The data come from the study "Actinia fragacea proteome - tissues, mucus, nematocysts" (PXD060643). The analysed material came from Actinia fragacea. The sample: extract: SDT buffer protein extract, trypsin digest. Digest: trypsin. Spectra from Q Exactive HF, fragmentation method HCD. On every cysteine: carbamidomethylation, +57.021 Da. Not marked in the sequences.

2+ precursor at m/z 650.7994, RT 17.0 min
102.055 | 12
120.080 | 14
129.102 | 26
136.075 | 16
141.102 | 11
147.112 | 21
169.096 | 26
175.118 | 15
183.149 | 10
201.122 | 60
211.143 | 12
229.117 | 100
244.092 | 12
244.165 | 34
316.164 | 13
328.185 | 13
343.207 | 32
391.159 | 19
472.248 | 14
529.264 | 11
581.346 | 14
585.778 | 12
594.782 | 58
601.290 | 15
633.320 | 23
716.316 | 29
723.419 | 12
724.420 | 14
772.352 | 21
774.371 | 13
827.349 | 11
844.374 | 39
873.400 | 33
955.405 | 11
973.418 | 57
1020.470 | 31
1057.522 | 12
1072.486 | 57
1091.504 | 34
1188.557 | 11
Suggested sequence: VEVEQDEEPAR
Confidence: 0.99
Alternatives: nothing close
Modifications: none
Chemical formula: C53H85N15O23
Error: -7.7 ppm
Matched intensity: 53%
Bonds covered: 8 of 10
Source protein: Uncharacterized protein LOC116287130 isoform X1 (LOC116287130, A0A6P8HAV6)
Peptide ends: one end was not made by the enzyme
Order taken from the database: V1-E2, P9-A10
Explained peaks:
102.055 | 12 immonium E
120.080 | 14 ?
129.102 | 26 ?
136.075 | 16 ?
141.102 | 11 int(PA-28)
147.112 | 21 ?
169.096 | 26 int(PA)
175.118 | 15 y1
183.149 | 10 ?
201.122 | 60 a2
211.143 | 12 ?
229.117 | 100 b2
244.092 | 12 int(QD)
244.165 | 34 ?
316.164 | 13 ?
328.185 | 13 b3
343.207 | 32 y3
391.159 | 19 ?
472.248 | 14 y4
529.264 | 11 ?
581.346 | 14 ?
585.778 | 12 ?
594.782 | 58 ?
601.290 | 15 y5
633.320 | 23 ?
716.316 | 29 y6
723.419 | 12 ?
724.420 | 14 ?
772.352 | 21 ?
774.371 | 13 ?
827.349 | 11 y7-17
844.374 | 39 y7
873.400 | 33 ?
955.405 | 11 y8-18
973.418 | 57 y8
1020.470 | 31 ?
1057.522 | 12 ?
1072.486 | 57 y9
1091.504 | 34 ?
1188.557 | 11 ?